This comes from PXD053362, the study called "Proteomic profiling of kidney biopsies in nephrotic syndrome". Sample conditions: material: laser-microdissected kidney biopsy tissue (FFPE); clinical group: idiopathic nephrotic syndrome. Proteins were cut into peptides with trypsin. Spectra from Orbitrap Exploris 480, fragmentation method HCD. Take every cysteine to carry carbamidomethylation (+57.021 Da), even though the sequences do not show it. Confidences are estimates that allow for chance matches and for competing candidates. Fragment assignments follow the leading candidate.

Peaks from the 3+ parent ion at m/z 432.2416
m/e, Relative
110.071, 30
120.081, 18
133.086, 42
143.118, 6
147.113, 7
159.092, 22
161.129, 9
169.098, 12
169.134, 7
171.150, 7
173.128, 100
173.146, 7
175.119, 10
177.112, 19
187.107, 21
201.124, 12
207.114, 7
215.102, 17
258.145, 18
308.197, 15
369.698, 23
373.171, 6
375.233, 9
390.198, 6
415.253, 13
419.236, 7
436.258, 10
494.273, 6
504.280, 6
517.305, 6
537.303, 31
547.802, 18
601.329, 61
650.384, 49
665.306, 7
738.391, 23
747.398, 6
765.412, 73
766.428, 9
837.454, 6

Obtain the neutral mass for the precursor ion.
1293.703 Da; that is (m/z − 1.00728) times 3.

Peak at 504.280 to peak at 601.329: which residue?
Between the peaks lies a gap of 97.049, matching proline (P), for which the residue mass is 97.053.

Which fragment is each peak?
173.128 (a2), 601.329 (y5), 110.071 (imm H), 369.698 (y6^2+), 738.391 (y6), 258.145 (int LSG), 547.802 (y10^2+), 201.124 (b2), 175.119 (y1), 375.233 (y3), 419.236 (y7^2+), 504.280 (y4), 837.454 (y7)

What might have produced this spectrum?
SLSGLVHPELSR (prob. 99%)

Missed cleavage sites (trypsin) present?
Missed cleavages: none.

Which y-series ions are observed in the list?
y1, y3, y4, y5, y6, y7 and y10.

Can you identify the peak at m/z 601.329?
m/z 601.329: y5, the last 5 residues (PELSR), charge 1+.